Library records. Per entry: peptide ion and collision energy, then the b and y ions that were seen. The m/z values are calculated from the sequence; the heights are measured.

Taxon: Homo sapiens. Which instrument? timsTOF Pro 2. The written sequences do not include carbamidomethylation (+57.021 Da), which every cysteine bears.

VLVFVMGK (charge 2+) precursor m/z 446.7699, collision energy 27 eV
mass=213.160, height=203 = b2+
mass=335.175, height=444 = y3+
mass=434.243, height=348 = y4+
mass=459.297, height=126 = b4+
mass=558.365, height=107 = b5+
mass=581.312, height=734 = y5+
mass=680.380, height=999 = y6+
mass=793.464, height=206 = y7+

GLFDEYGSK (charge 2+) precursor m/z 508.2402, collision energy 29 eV
mass=234.145, height=119 = y2+
mass=291.166, height=100 = y3+
mass=318.181, height=121 = b3+
mass=433.208, height=75 = b4+
mass=454.230, height=180 = y4+
mass=562.251, height=83 = b5+
mass=583.272, height=239 = y5+
mass=698.299, height=725 = y6+
mass=725.314, height=47 = b6+
mass=782.336, height=77 = b7+
mass=845.368, height=999 = y7+
mass=869.368, height=71 = b8+
mass=958.452, height=20 = y8+

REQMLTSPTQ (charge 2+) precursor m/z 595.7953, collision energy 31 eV
mass=248.124, height=311 = y2+
mass=286.151, height=504 = b2+
mass=345.177, height=292 = y3+
mass=414.210, height=443 = b3+
mass=432.209, height=523 = y4+
mass=545.250, height=94 = b4+
mass=658.334, height=471 = b5+
mass=759.382, height=947 = b6+
mass=777.381, height=264 = y7+
mass=846.414, height=999 = b7+
mass=905.440, height=189 = y8+
mass=1044.514, height=528 = b9+

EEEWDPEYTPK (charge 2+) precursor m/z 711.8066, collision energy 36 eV
mass=259.092, height=354 = b2+
mass=345.213, height=340 = y3+
mass=388.135, height=333 = b3+
mass=637.319, height=301 = y5+
mass=689.241, height=315 = b5+
mass=734.372, height=999 = y6+
mass=786.294, height=301 = b6+
mass=849.399, height=666 = y7+
mass=1035.478, height=190 = y8+
mass=1164.521, height=251 = y9+

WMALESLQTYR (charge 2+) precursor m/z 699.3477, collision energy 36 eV
mass=389.164, height=631 = b3+
mass=567.289, height=999 = y4+
mass=767.405, height=425 = y6+
mass=896.447, height=482 = y7+
mass=1009.531, height=638 = y8+
mass=1080.568, height=872 = y9+

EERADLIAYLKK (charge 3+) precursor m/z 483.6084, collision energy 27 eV
mass=275.208, height=621 = y2+
mass=388.292, height=377 = y3+
mass=551.355, height=786 = y4+
mass=587.809, height=480 = b10++
mass=601.258, height=923 = b5+
mass=622.392, height=981 = y5+
mass=714.342, height=999 = b6+
mass=735.476, height=320 = y6+
mass=827.426, height=284 = b7+
mass=898.463, height=333 = b8+
mass=1174.610, height=333 = b10+

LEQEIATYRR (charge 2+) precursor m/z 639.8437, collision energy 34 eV
mass=331.220, height=682 = y2+
mass=595.331, height=389 = y4+
mass=666.368, height=562 = y5+
mass=779.452, height=981 = y6+
mass=908.495, height=539 = y7+
mass=1104.568, height=461 = b9+
mass=1165.596, height=999 = y9+